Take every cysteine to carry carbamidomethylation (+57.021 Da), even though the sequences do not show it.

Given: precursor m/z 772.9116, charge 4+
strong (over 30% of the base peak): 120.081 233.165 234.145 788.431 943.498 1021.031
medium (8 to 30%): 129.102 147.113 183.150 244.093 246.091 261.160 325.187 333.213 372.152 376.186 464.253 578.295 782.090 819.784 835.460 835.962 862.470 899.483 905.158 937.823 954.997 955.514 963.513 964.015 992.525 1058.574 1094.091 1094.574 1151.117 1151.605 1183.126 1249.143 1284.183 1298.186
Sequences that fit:
  LFDQQLSPGLRPRPQVPGEANPINMVSK (99%)
Elemental formula: C136H222N40O40S; Calculated monoisotopic mass: 3087.6288 Da; Error: -3.7 ppm; Backbone bonds with an ion: 14 of 27; Protein match: Phosphatidylinositol 3,4,5-trisphosphate 5-phosphatase 1 (INPP5D, Q92835); Location: 237-264; Protein's organism: Homo sapiens; Order taken from the database: S7-E19, P22-I23
What each peak is: [(120.081, "immonium F"), (129.102, "y1-H2O"), (147.113, "y1"), (233.165, "a2"), (234.145, "y2"), (244.093, "internal DQ"), (246.091, "internal NM"), (261.160, "b2"), (325.187, "internal PQV"), (333.213, "y3"), (372.152, "internal DQQ"), (376.186, "b3"), (464.253, "y4"), (578.295, "y5"), (782.090, "y22^3"), (788.431, "y7"), (819.784, "y23^3"), (862.470, "y24^3"), (905.158, "y25^3"), (943.498, "y26^3"), (992.525, "y27^3"), (1058.574, "b19^2"), (1094.091, "b20^2"), (1151.117, "b21^2")]

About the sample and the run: This one is from Homo sapiens. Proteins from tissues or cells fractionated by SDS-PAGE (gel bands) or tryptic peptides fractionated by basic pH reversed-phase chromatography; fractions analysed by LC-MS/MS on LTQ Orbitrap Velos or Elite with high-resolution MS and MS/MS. Sample conditions: clinical group: histologically normal; time: adult; material: natural killer cells; extract: SDS-PAGE gel protein fractionation; method: gel fractionation, LTQ Orbitrap Elite; fraction: 06. The proteins had been digested by trypsin. Fragmented by HCD.